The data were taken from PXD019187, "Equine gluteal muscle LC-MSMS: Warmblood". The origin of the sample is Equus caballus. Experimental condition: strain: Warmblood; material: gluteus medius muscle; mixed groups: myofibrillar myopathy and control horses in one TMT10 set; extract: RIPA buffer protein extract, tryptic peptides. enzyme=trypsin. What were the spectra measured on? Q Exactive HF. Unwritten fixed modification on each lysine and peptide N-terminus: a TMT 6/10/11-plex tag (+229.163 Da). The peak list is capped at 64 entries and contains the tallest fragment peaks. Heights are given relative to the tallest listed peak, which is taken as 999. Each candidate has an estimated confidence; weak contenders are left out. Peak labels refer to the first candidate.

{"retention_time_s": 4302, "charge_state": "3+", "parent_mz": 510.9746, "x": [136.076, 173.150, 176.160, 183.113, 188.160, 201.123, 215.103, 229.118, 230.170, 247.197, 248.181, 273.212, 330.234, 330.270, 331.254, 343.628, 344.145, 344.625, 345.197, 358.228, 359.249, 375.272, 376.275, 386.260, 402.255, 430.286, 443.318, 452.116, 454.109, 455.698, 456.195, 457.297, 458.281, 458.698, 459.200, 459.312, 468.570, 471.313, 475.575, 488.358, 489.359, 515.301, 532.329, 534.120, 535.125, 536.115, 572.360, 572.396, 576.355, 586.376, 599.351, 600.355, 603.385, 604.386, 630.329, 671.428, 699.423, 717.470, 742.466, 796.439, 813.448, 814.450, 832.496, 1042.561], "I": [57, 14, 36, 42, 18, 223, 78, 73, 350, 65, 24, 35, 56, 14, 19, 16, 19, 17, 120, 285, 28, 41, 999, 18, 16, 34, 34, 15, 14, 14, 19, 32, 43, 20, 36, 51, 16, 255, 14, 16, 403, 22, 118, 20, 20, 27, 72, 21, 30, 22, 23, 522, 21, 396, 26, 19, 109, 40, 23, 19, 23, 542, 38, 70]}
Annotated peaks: 376.28: y1 +K, 489.36: y2 +I, 604.39: y3 +D, 717.47: y4 +I, 832.50: y5 +D, 358.23: b1 +Q, 471.31: b2 +L, 600.36: b3 +E, 699.42: b4 +V, 814.45: b5 +D, 1042.56: b7 +ID, 359.25: y1-NH3, 586.38: y3-H2O, 796.44: b5-H2O, 330.23: a1, 443.32: a2, 572.36: a3, 671.43: a4, 201.12: EV-CO internal, 215.10: VD internal, 229.12: EV internal, 344.15: EVD internal, 230.17: whole tag
Rank 1: QLEVDIDIK
How sure: confident
Modified residues: only the fixed ones; Mass error: -3.3 ppm; Cleavages seen: 8 of 8; From protein: Fibrinogen alpha chain (FGA, A0A3Q2HTG2); Protein's organism: Equus caballus; Precursor neutral mass: 1529.902 Da; Order not fixed by the main ion series: none